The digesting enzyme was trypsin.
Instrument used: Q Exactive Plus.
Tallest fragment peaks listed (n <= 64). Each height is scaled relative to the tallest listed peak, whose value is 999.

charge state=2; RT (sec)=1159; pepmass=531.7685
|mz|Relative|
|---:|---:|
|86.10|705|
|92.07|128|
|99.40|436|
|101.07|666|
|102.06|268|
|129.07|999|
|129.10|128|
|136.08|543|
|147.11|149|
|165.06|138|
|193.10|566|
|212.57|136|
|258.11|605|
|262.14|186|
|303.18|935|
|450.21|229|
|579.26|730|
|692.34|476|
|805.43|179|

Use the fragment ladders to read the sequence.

The neutral mass calculated from the precursor m/z 531.7685 and charge 2+ is 1061.522 Da.

Take water plus a proton (19.018) as the start and read the y series from the C-terminus:
y1 147.11: +128.09 = K
y2 262.14: +115.03 = D
y4 450.21: +188.07 = a gap, perhaps G + M, or S + T
y5 579.26: +129.05 = E
y6 692.34: +113.08 = L/I
y7 805.43: +113.09 = L/I
Delta mass, final y ion to intact peptide (MH+): 257.10 = a gap, perhaps A + W, or E + Q

The b series is read from the N-terminus and starts from a proton (1.007):
b(n) 129.07: +128.06 = a gap, perhaps Q, or A + G
b(n) 258.11: +129.04 = E

Combined: [gap 128.06]ELLE[gap 188.07]DK. These steps give only the mass of each gap. Any L could be I.

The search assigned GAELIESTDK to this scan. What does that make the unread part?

128.06 Da is GA, whose residues add up to 128.059.
188.07 Da is ST, whose residues add up to 188.080.
Total: 1061.524 Da calculated, 1061.522 Da from the precursor.

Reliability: 99%
Marked peaks: 147.11 y1, 262.14 y2, 450.21 y4, 579.26 y5, 692.34 y6, 805.43 y7, 129.07 b2, 258.11 b3, 129.10 y1-H2O, 101.07 a2, 86.10 imm(L/I), 102.06 imm(E)